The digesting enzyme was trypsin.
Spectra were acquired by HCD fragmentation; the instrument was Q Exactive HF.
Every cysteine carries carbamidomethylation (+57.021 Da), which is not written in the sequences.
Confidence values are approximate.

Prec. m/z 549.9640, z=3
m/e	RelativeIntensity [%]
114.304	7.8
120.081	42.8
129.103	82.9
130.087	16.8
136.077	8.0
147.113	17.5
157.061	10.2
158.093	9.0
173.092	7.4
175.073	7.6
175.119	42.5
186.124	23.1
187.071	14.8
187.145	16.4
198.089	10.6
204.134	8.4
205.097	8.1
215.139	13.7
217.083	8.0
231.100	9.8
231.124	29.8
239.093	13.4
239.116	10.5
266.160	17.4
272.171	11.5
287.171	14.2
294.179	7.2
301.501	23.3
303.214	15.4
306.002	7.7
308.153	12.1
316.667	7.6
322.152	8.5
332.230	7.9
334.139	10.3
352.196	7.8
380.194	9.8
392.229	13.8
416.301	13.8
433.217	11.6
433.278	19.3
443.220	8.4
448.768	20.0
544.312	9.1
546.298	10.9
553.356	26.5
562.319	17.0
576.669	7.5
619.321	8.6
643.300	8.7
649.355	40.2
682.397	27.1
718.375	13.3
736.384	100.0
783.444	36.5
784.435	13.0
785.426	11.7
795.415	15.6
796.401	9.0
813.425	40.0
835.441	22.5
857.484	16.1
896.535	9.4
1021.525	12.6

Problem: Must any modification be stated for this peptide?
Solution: No.

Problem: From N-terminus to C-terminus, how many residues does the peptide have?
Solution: Number of residues: 15.

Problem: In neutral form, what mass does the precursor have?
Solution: 1646.870 Da, the result of (m/z minus 1.00728) times 3.

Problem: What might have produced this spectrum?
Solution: KHTIFGEVSSETGKK [99%]

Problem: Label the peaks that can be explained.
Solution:
120.08  immonium F
129.10  y1-H2O
130.09  y1-NH3
147.11  y1
266.16  b2
287.17  internal TGK
316.67  y6-NH3^2+
332.23  y3
334.14  internal FGE
352.20  internal HTI
433.28  y4
544.31  y5-H2O
562.32  y5
649.36  y6
718.38  y7-H2O
736.38  y7
785.43  a7
795.42  b7-H2O
796.40  b7-NH3
813.43  b7
1021.53  y10